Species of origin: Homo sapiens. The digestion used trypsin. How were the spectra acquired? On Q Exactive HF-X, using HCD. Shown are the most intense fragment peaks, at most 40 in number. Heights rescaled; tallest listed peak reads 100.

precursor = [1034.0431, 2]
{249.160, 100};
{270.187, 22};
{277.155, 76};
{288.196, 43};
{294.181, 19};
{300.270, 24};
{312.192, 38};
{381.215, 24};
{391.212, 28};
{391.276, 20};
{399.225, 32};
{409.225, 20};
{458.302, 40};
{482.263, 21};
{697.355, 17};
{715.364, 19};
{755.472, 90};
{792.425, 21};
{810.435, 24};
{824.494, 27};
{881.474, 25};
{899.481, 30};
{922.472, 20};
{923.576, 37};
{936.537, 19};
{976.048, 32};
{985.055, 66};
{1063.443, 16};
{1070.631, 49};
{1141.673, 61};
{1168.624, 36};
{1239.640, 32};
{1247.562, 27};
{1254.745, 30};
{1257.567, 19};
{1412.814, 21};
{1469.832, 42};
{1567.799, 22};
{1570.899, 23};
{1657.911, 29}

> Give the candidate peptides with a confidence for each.
1. TPLSTGGTLAFVS(ph)PSLAVHK(+4): 99%

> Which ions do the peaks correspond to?
- y2-H2O, 270.187
- y2, 288.196
- b3-H2O, 294.181
- b3, 312.192
- b4-H2O, 381.215
- b4, 399.225
- y4, 458.302
- b5-H2O, 482.263
- b8-H2O, 697.355
- b8, 715.364
- y7, 755.472
- b9-H2O, 810.435
- y8-H3PO4, 824.494
- b10-H2O, 881.474
- b10, 899.481
- y8, 922.472
- y9-H3PO4, 923.576
- parent-H3PO4++, 985.055
- y10-H3PO4, 1070.631
- y11-H3PO4, 1141.673
- y10, 1168.624
- y11, 1239.640
- y12-H3PO4, 1254.745
- y14-H3PO4, 1412.814
- y15-H3PO4, 1469.832
- y15, 1567.799
- y16-H3PO4, 1570.899
- y17-H3PO4, 1657.911

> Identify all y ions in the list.
y2, y4, y7, y8, y10, y11 and y15.

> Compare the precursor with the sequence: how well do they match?
From the calculated m/z, 1034.0448, an error of -1.7 ppm follows.